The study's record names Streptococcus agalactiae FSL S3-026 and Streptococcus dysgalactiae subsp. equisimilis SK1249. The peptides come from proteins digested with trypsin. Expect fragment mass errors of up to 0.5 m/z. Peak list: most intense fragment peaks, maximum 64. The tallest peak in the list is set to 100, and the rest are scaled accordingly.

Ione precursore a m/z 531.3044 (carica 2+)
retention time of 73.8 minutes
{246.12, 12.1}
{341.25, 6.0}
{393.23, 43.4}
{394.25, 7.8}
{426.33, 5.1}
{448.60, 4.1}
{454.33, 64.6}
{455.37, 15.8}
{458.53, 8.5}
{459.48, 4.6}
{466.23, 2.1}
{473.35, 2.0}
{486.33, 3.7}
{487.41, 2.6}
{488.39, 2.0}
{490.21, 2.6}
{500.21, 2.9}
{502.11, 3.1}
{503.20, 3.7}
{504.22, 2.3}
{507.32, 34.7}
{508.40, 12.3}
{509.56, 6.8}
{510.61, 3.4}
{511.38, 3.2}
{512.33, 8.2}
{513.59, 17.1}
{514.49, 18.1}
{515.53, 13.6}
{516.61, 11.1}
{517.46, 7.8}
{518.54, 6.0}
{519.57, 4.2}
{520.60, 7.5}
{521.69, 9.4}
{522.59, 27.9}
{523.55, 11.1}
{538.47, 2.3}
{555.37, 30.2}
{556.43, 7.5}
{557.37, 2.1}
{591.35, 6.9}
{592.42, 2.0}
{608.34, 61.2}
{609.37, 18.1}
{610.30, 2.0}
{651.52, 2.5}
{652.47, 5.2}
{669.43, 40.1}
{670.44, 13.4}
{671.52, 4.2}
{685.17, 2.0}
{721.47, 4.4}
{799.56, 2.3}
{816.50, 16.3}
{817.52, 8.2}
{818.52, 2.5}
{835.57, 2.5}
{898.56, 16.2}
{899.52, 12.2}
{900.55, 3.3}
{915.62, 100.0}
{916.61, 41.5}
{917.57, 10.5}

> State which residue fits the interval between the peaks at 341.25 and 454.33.
A gap of 113.08 fits leucine or isoleucine (L/I), residue mass 113.08.

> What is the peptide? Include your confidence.
1. LLNITNFVQ, very high

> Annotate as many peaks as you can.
{"b8": 915.62, "b4": 454.33, "y5": 608.34, "y3": 393.23, "b8 M+1": 916.61, "b6": 669.43, "y4": 507.32, "b5": 555.37, "parent-18^2": 522.59, "y5 M+1": 609.37, "b7": 816.50, "b8-17": 898.56, "b4 M+1": 455.37, "b6 M+1": 670.44, "y4 M+1": 508.40, "y2": 246.12, "b7 M+1": 817.52, "y3 M+1": 394.25, "b5 M+1": 556.43, "y5-17": 591.35, "b3": 341.25, "b6-17": 652.47, "a4": 426.33, "y6": 721.47, "y4-17": 490.21, "y7": 835.57, "b7-17": 799.56, "y5-17 M+1": 592.42}

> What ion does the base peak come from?
It is b8 at m/z 915.62: the first 8 residues (LLNITNFV), charge 1+.

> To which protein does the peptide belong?
Leader peptide-processing serine protease (nsuP, A0AB74H4F1, Streptococcus agalactiae), residues 449 to 457.

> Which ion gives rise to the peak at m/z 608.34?
Ion: y5. m/z: 608.34. Corresponds to the last 5 residues (TNFVQ), charge 1+.

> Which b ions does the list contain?
b3, b4, b5, b6, b7 and b8.